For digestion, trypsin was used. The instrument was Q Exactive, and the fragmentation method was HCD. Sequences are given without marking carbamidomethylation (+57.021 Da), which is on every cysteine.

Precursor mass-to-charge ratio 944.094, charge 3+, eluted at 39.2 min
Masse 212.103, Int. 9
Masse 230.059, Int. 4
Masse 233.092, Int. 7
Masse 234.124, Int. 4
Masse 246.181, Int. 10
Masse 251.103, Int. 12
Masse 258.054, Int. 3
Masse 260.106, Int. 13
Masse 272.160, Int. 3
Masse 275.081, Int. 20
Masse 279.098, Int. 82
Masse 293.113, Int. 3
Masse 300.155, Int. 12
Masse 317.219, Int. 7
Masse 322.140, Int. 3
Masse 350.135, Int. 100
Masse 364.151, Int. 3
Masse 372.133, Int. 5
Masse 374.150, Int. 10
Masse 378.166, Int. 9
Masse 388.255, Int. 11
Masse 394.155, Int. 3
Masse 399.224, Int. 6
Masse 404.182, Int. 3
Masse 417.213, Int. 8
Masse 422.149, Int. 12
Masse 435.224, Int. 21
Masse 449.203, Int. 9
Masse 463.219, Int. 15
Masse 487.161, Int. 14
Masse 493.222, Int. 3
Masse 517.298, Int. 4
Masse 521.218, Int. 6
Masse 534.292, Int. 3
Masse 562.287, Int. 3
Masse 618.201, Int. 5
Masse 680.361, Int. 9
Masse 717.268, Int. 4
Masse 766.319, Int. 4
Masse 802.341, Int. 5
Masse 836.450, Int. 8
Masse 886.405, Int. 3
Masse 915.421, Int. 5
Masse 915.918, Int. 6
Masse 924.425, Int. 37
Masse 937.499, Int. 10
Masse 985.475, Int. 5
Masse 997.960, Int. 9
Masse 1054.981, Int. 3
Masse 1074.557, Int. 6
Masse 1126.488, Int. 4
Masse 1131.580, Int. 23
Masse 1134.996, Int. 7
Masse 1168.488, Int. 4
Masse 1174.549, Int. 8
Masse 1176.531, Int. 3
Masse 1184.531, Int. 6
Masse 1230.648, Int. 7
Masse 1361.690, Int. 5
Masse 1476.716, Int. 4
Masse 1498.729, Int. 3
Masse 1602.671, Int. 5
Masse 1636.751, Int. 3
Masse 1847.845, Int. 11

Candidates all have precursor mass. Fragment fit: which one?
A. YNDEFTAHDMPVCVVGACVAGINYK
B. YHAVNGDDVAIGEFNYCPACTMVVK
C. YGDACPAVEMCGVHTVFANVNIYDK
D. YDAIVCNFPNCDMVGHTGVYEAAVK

Answer: D

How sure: 99%
Peaks accounted for: 350.135 b(3) | 279.098 b(2) | 924.425 y(17)(2+) | 1131.580 y(11) | 435.224 a(4) | 275.081 CN internal | 463.219 b(4) | 487.161 PNCD internal | 260.106 VC internal | 422.149 CNF internal | 300.155 DAI internal | 251.103 a(2) | 388.255 y(4) | 1847.845 y(17) | 937.499 y(9) | 374.150 VCN internal | 246.181 y(2) | 212.103 PN internal | 449.203 GVYE internal | 997.960 y(18)(2+) | 680.361 y(6) | 836.450 y(8) | 1134.996 y(20)(2+) | 317.219 y(3) | 1230.648 y(12) | 915.918 y(17)-17(2+) | 399.224 DAIV internal | 521.218 VCNF internal | 1074.557 y(10) | 1184.531 y(21)(2+) | 1361.690 y(13) | 618.201 PNCDM internal | 372.133 PNC internal | 915.421 y(17)-18(2+) | 517.298 y(5) | 1476.716 y(14) | 717.268 PNCDMV internal | 1126.488 y(20)-17(2+) | 562.287 b(5) | 1054.981 y(19)(2+) | 322.140 a(3) | 364.151 YEA internal | 293.113 YE internal | 534.292 a(5) | 1636.751 y(15)